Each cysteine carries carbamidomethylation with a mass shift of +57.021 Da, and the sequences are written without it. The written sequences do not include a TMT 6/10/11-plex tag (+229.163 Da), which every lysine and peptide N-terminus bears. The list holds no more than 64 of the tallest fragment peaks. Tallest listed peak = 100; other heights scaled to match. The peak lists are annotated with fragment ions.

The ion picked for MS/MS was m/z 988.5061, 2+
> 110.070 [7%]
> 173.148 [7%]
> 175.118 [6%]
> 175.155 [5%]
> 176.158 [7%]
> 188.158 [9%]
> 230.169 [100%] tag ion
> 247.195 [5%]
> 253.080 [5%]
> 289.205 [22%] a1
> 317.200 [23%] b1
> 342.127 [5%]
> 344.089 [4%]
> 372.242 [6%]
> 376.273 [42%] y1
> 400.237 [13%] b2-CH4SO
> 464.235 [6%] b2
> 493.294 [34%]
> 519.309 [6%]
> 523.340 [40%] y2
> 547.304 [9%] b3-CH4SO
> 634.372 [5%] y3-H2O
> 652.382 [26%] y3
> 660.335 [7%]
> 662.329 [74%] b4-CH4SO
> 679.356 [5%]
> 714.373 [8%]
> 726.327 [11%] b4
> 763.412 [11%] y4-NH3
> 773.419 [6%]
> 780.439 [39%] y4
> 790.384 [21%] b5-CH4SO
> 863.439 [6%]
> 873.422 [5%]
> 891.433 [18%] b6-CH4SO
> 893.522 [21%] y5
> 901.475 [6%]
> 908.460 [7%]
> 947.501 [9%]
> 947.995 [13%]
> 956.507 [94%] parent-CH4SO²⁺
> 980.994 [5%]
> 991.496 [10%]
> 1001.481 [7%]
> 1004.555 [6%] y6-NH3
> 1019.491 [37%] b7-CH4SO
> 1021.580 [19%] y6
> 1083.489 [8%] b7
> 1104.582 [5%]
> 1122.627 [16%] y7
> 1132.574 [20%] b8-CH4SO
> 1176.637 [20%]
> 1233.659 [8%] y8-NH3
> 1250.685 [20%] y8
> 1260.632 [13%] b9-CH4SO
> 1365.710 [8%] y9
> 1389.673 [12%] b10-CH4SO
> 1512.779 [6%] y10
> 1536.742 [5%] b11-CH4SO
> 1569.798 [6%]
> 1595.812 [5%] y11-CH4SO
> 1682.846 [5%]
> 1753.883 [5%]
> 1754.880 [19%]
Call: SM[Oxidation]FDQTQIQEFK (prob. 99%)
Formula: C82[13C]8H140N18[15N]2O27S
Theoretical neutral mass: 1975.0127 Da
Precursor mass error: -7.6 ppm
Matched intensity: 74%
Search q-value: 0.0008
Observed mass: 1974.998 Da
Residues the ladder does not order: none

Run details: Peptides were produced with trypsin as the protease. Fragment ions were generated by HCD.